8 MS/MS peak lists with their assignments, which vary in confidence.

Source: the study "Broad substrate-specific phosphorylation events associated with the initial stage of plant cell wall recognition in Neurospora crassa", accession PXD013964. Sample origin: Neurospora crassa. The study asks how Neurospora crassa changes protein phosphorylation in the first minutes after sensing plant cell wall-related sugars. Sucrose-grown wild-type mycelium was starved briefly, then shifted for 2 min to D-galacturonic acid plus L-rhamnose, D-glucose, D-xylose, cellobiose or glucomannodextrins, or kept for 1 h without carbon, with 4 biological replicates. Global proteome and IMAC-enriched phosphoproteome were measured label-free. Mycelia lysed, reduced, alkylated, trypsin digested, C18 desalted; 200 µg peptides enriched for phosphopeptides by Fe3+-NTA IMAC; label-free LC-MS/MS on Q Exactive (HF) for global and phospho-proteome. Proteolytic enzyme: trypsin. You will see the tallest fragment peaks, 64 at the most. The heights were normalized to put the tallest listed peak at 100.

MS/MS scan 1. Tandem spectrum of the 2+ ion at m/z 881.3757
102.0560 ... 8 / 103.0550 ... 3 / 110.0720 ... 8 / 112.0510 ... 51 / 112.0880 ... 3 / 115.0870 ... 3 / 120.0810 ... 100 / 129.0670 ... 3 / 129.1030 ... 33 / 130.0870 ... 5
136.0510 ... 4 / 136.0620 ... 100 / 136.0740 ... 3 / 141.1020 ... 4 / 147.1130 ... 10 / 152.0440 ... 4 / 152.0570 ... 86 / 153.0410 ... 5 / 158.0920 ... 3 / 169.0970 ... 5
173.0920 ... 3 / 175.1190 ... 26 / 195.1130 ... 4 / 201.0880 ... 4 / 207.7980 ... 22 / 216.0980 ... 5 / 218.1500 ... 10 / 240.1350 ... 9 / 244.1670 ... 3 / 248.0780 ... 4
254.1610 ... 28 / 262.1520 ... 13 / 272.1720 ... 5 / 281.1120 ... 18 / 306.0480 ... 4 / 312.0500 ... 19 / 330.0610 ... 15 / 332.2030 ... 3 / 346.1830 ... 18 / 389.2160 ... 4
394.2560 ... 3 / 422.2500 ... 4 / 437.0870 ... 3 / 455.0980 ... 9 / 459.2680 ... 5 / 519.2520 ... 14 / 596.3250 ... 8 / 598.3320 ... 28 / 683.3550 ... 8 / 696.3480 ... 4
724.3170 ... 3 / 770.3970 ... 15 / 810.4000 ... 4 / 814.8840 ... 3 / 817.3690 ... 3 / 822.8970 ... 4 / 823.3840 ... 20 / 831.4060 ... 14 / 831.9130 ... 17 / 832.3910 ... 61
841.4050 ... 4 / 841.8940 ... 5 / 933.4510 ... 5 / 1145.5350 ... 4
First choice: RPSVSAGT(+79.97)YEDQESR
Probability correct: 0.80
Runners-up: none found
Ion assignments:
* 175.1190 = y1 +R
* 262.1520 = y2 +S
* 519.2520 = y4 +QE
* 254.1610 = b2 +RP
* 598.3320 = b6
* 158.0920 = y1-NH3
* 422.2500 = b4-H2O
* 832.3910 = prec-H3PO4^2
* 216.0980 = int. SAG
* 102.0560 = Imm-E
* 112.0880 = Imm-R-NH3
* 136.0740 = Imm-Y

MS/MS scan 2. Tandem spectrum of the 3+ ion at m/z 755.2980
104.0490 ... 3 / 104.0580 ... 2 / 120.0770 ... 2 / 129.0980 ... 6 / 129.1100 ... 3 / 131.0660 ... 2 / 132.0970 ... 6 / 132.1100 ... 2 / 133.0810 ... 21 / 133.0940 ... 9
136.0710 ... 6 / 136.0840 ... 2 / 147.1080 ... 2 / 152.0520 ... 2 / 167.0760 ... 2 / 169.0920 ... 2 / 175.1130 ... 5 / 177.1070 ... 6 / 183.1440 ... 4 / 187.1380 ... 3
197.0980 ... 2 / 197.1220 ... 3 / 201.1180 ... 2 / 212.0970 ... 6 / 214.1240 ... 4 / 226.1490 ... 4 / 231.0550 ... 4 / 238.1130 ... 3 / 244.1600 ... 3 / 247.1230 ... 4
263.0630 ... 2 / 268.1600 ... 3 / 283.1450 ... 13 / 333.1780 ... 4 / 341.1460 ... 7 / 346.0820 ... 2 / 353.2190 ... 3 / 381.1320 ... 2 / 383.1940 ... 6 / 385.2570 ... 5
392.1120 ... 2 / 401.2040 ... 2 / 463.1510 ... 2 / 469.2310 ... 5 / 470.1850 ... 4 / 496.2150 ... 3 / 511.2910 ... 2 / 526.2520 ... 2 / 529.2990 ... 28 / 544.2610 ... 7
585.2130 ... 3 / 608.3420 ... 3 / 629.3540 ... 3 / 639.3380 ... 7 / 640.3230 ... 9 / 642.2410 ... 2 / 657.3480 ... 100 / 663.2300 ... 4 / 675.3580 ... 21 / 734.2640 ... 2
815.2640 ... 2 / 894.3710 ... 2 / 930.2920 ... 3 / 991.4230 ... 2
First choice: AEM(+15.99)DEAAQMPLPNEEDDDDL
Probability correct: 0.60
Runners-up: none found
Ion assignments:
* 463.1510 = b4
* 663.2300 = b6 +EA
* 734.2640 = b7 +A

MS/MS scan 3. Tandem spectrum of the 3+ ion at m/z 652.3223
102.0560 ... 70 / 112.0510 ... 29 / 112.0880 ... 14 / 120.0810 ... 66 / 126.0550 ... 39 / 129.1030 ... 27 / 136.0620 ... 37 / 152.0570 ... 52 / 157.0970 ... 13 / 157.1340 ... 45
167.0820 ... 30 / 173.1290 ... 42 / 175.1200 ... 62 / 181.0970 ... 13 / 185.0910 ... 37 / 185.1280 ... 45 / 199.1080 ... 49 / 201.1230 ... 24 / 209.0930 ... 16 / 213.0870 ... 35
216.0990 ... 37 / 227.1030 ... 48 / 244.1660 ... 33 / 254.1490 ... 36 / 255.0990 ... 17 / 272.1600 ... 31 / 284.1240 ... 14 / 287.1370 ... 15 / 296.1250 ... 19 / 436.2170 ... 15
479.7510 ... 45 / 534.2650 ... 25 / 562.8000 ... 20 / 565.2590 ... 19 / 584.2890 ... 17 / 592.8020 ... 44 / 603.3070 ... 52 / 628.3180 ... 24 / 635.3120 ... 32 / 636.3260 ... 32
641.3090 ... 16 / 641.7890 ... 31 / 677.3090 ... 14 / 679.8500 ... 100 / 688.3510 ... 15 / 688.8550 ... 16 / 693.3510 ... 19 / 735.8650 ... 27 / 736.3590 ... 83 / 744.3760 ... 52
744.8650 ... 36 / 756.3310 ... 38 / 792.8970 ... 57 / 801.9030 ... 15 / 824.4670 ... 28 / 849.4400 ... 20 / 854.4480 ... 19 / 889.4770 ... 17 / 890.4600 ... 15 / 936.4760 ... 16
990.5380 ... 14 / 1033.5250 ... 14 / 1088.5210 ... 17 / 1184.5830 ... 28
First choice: LLRASAT(+79.97)EPSITTSNASR
Probability correct: 0.45
Runners-up: LLRAS(+79.97)ATEPSITTSNASR - 0.45
The site of the modification is ambiguous.
Ion assignments, taking the likeliest candidate:
* 175.1200 = y1 +R
* 534.2650 = y5
* 635.3120 = y6 +T
* 736.3590 = y7 +T
* 849.4400 = y8 +I
* 936.4760 = y9 +S
* 1033.5250 = y10 +P
* 824.4670 = b8-H3PO4
* 1088.5210 = b10-H2O
* 102.0560 = Imm-E
* 112.0880 = Imm-R-NH3

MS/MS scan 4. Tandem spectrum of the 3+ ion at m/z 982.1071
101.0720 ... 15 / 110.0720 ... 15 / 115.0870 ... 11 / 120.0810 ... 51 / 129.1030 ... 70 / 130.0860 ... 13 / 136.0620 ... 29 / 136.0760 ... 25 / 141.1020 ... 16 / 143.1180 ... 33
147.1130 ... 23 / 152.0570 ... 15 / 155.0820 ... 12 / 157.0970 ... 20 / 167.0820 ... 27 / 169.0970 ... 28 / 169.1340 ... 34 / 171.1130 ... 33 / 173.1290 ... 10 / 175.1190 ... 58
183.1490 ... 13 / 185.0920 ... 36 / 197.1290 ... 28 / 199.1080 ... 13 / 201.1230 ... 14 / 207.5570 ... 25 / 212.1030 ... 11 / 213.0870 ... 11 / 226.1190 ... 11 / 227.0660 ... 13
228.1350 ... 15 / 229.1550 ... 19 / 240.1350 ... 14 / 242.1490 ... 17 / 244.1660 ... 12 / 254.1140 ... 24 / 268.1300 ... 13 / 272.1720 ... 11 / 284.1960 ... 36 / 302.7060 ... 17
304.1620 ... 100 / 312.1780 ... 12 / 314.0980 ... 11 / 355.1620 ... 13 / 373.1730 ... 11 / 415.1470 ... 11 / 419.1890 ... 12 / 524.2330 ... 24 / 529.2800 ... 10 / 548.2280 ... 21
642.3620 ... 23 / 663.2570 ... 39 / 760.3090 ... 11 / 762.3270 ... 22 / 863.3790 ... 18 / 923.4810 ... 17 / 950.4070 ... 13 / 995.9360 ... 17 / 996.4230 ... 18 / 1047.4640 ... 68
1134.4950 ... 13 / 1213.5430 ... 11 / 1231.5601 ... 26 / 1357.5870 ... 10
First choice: GILFGTAPVPSSTSSSGS(+79.97)PSPSTVDEDER
Probability correct: 0.70
Runners-up: none found
Ion assignments:
* 175.1190 = y1 +R
* 304.1620 = y2 +E
* 419.1890 = y3 +D
* 548.2280 = y4 +E
* 663.2570 = y5 +D
* 762.3270 = y6 +V
* 863.3790 = y7 +T
* 950.4070 = y8 +S
* 1047.4640 = y9 +P
* 524.2330 = y9^2
* 1134.4950 = y10 +S
* 1231.5601 = y11 +P
* 171.1130 = b2 +GI
* 284.1960 = b3 +L
* 1213.5430 = y11-H2O
* 1357.5870 = y13-H3PO4
* 995.9360 = y20-H3PO4^2
* 642.3620 = b7-H2O
* 143.1180 = a2
* 141.1020 = int. AP-CO
* 157.0970 = int. PS-CO
* 167.0820 = int. PS-H2O
* 169.0970 = int. AP
* 169.1340 = int. PV-CO
* 173.1290 = int. TV-CO
* 185.0920 = int. PS
* 197.1290 = int. PV
* 201.1230 = int. TV
* 373.1730 = int. PSST
* 120.0810 = Imm-F

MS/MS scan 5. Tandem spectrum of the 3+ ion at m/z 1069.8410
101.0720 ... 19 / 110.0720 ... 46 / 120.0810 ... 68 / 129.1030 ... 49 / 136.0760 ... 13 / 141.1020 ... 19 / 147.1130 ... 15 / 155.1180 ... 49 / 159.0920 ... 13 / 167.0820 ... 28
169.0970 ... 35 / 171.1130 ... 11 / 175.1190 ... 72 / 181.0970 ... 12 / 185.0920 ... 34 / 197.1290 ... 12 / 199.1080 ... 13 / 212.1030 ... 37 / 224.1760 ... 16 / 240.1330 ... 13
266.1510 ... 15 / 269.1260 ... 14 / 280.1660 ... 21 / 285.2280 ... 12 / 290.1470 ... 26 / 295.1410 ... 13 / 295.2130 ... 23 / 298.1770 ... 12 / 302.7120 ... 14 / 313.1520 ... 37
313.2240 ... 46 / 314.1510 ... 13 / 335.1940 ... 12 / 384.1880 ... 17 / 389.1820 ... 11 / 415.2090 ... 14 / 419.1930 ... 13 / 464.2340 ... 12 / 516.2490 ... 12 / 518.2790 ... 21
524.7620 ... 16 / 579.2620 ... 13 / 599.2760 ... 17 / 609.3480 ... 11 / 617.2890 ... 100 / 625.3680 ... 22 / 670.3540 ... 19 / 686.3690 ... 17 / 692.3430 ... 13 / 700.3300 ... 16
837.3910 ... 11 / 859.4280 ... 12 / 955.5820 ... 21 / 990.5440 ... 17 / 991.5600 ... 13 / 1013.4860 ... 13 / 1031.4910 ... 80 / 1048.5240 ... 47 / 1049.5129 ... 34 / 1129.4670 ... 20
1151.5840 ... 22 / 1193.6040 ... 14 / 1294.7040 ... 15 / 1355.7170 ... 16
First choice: GM(+15.99)TY(+79.97)TIDALLGQNSPTPSISGTTLLDESTK
Probability correct: 0.15
Runners-up: GM(+15.99)TYTIDALLGQNSPT(+79.97)PSISGTTLLDESTK - 0.10; GM(+15.99)TYT(+79.97)IDALLGQNSPTPSISGTTLLDESTK - 0.10; GM(+15.99)TYTIDALLGQNS(+79.97)PTPSISGTTLLDESTK - 0.10
The site of the modification is ambiguous.
Ion assignments, taking the likeliest candidate:
* 147.1130 = y1 +K
* 335.1940 = y3 +ST
* 464.2340 = y4 +E
* 579.2620 = y5 +D
* 692.3430 = y6 +L
* 1151.5840 = y11
* 129.1030 = y1-H2O
* 159.0920 = y3-H2O^2
* 101.0720 = Imm-Q
* 136.0760 = Imm-Y

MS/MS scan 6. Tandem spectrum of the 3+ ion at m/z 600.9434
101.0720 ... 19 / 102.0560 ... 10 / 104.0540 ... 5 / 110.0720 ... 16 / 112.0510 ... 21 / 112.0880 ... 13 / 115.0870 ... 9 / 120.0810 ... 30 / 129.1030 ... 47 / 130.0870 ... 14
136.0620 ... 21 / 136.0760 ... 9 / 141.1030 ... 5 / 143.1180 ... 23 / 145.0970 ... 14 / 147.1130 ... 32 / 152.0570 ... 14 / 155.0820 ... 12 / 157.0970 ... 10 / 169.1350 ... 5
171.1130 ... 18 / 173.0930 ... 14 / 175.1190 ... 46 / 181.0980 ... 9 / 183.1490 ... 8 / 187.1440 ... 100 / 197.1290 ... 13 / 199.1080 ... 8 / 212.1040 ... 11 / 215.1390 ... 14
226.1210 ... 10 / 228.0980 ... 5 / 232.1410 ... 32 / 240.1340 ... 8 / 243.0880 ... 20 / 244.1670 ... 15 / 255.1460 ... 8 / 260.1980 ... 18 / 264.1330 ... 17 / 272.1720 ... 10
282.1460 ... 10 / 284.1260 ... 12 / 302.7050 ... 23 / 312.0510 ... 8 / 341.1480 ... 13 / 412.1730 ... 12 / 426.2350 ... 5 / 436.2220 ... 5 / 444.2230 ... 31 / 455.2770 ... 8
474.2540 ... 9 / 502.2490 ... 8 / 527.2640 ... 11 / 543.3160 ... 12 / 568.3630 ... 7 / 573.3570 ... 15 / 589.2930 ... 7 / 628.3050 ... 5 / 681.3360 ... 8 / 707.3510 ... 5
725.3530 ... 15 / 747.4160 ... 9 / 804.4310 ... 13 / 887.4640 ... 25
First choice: ATGSTSGFLGVPTT(+79.97)PDGR
Probability correct: 0.85
Runners-up: none found
Formula: C73H118N21O30P; Monoisotopic mass: 1799.8091 Da; Bonds covered: 5 of 17
Ion assignments:
* 175.1190 = y1 +R
* 232.1410 = y2 +G
* 444.2230 = y4 +PD
* 412.1730 = y7^2 +PTT(+79.97)
* 173.0930 = b2 +AT
* 527.2640 = y5-H3PO4
* 264.1330 = y5-H3PO4^2
* 628.3050 = y6-H3PO4
* 155.0820 = b2-H2O
* 212.1040 = b3-H2O
* 145.0970 = a2
* 112.0880 = Imm-R-NH3
* 120.0810 = Imm-F

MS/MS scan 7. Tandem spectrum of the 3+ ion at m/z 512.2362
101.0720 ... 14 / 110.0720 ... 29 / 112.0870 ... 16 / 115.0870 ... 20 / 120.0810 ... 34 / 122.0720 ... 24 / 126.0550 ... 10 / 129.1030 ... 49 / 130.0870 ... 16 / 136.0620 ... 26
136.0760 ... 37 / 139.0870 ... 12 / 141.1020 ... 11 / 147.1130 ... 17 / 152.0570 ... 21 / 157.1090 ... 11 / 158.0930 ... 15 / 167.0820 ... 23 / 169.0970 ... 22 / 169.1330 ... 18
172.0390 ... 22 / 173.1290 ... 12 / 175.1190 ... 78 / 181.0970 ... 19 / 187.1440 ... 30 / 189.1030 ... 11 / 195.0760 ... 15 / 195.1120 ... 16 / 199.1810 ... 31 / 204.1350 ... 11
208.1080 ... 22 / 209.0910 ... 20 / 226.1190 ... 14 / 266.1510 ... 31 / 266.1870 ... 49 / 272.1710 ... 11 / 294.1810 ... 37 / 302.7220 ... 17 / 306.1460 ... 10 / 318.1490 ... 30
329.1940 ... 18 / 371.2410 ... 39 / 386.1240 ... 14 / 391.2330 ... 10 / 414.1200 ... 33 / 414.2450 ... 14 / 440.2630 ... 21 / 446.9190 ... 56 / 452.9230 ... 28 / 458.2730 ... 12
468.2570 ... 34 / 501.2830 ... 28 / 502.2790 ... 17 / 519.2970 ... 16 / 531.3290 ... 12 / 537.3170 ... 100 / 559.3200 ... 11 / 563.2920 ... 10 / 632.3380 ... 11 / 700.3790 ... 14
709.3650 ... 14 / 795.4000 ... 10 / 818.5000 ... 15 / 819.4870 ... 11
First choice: RLS(+79.97)SGRPYS(+79.97)VPR
Probability correct: 0.35
Runners-up: RLSS(+79.97)GRPYS(+79.97)VPR - 0.25; RLSSGRPY(+79.97)S(+79.97)VPR - 0.15; RLS(+79.97)S(+79.97)GRPYSVPR - 0.10
The site of the modification is ambiguous.
Ion assignments, taking the likeliest candidate:
* 175.1190 = y1 +R
* 272.1710 = y2 +P
* 371.2410 = y3 +V
* 157.1090 = y1-H2O
* 158.0930 = y1-NH3
* 440.2630 = y4-H3PO4
* 700.3790 = y6-H3PO4
* 112.0870 = Imm-R-NH3
* 136.0760 = Imm-Y

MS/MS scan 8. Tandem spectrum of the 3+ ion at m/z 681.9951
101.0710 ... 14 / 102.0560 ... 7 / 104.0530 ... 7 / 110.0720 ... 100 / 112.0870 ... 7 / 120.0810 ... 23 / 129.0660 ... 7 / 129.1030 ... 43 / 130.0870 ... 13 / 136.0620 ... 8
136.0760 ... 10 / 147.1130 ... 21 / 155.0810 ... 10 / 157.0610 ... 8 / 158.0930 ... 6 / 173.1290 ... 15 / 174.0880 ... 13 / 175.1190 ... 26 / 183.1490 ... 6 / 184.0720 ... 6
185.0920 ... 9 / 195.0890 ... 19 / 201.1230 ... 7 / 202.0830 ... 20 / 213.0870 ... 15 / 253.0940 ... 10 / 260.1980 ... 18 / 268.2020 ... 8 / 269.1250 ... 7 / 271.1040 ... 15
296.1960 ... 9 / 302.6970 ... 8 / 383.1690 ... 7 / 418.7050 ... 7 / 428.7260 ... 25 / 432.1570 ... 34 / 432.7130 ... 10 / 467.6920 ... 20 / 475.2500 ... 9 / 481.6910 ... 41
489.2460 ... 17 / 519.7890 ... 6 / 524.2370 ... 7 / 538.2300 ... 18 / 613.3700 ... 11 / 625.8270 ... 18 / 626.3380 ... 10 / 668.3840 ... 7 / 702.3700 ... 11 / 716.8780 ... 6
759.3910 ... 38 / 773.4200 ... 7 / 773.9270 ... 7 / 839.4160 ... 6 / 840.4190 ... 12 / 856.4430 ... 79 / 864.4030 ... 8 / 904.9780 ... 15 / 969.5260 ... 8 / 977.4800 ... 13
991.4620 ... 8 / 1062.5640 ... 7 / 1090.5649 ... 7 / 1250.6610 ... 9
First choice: HGS(+79.97)TDREVLLPGGGLNWR
Probability correct: 0.65
Runners-up: HGST(+79.97)DREVLLPGGGLNWR - 0.35
The site of the modification is ambiguous.
Ion assignments, taking the likeliest candidate:
* 175.1190 = y1 +R
* 702.3700 = y6
* 759.3910 = y7 +G
* 856.4430 = y8 +P
* 428.7260 = y8^2
* 969.5260 = y9 +L
* 195.0890 = b2 +HG
* 432.1570 = b7^2
* 481.6910 = b8^2 +V
* 538.2300 = b9^2 +L
* 158.0930 = y1-NH3
* 839.4160 = y8-NH3
* 904.9780 = y17-H3PO4^2
* 383.1690 = b7-H3PO4^2
* 864.4030 = b8-H3PO4
* 977.4800 = b9-H3PO4
* 489.2460 = b9-H3PO4^2
* 1090.5649 = b10-H3PO4
* 155.0810 = int. PG
* 269.1250 = int. PGGG
* 102.0560 = Imm-E
* 110.0720 = Imm-H
* 112.0870 = Imm-R-NH3